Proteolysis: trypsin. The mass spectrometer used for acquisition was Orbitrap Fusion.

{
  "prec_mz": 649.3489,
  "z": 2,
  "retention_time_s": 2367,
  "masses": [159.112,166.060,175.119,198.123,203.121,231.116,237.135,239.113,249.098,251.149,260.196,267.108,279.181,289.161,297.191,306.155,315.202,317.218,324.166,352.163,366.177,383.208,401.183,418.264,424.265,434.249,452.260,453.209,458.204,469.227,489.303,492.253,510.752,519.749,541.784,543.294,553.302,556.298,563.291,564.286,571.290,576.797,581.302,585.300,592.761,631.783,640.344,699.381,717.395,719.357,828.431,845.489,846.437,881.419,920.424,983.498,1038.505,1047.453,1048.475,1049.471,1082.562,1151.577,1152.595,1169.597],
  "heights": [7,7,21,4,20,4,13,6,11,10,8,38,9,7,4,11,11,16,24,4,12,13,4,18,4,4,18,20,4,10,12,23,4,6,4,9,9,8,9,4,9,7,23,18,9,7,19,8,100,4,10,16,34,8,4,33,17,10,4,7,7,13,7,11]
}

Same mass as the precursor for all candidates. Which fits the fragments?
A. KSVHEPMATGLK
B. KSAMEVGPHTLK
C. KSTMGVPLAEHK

Option A. Tally of matched b and y ions: 18 for A, 9 for B and 5 for C.

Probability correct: 99%
Matched peaks: 717.395 is y7+, 267.108 is internal-HE, 846.437 is y8+, 983.498 is y9+, 324.166 is internal-SVH, 492.253 is y9++, 581.302 is b5+, 453.209 is internal-SVHE, 640.344 is precursor-H2O++, 585.300 is y11++, 452.260 is b4+, 418.264 is y4+, 1038.505 is b10+, 317.218 is y3+, 237.135 is internal-VH, 1151.577 is b11+, 489.303 is y5+, 366.177 is internal-VHE, 306.155 is internal-SVH-H2O, 249.098 is internal-HE-H2O, 315.202 is b3+, 1169.597 is y11+, 828.431 is y8-H2O+, 571.290 is internal-PMATGL, 563.291 is b5-H2O+, 699.381 is y7-H2O+, 260.196 is y2+, 1082.562 is y10+, 239.113 is internal-HE-CO, 519.749 is b10++, 424.265 is a4+, 297.191 is b3-H2O+, 198.123 is b2-H2O+, 401.183 is internal-PMAT, 434.249 is b4-H2O+, 510.752 is b10-H2O++, 541.784 is y10++, 458.204 is internal-PMATG